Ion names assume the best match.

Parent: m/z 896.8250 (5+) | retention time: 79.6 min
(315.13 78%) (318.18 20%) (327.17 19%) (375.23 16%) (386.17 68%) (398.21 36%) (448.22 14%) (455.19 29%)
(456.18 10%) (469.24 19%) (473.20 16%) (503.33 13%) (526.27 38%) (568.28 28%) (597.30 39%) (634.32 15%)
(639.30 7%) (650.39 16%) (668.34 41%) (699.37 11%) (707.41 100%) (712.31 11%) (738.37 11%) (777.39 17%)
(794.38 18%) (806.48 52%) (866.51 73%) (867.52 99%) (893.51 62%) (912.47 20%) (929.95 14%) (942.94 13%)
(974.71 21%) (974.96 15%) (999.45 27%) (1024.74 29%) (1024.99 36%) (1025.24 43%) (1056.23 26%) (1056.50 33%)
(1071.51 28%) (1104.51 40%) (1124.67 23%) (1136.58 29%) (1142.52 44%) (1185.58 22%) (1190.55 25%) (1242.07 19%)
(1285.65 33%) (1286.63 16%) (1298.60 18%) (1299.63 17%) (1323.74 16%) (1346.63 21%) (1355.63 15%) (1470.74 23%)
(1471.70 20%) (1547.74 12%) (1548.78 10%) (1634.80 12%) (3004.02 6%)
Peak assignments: 375.23 -> y3, 503.33 -> y4, 650.39 -> y5, 707.41 -> y6, 806.48 -> y7, 893.51 -> y8, 1285.65 -> y11, 1634.80 -> y14, 929.95 -> y16++, 1242.07 -> y21++, 1298.60 -> y22++, 1355.63 -> y23++, 315.13 -> b3, 386.17 -> b4, 473.20 -> b5, 699.37 -> b7, 912.47 -> b9, 1470.74 -> b14, 942.94 -> b17++, 1056.50 -> b19++, 634.32 -> y11-H2O++, 455.19 -> b5-H2O, 568.28 -> b6-H2O, 1346.63 -> b24-NH3++, 448.22 -> internal GFKD
Interpretation: (+42.01)-ASNASLLNVKGEEDYHNLNSFFESHSYVDNYSVGFKDIK, 0.99
Molecular formula: C200H291N51O67; Calculated monoisotopic mass: 4479.0931 Da; Bonds covered: 19 of 38; From protein: Elongation factor 1-beta (PF3D7_0913200, Q8I320); Taxon: Plasmodium falciparum; Measured neutral mass: 4479.089 Da; Stretches of unproven order: A1-N3, N8-V9, K10-D14, Y15-H16, S20-E23, S24-H25, S26-V28, D29-Y31, D37-K39

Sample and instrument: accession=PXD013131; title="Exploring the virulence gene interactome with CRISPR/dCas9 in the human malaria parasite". The origin of the sample is Plasmodium falciparum 3D7. Conditions of this sample: strain: 3D7. For digestion, trypsin was used. Instrument = Q Exactive HF-X; fragmentation = HCD.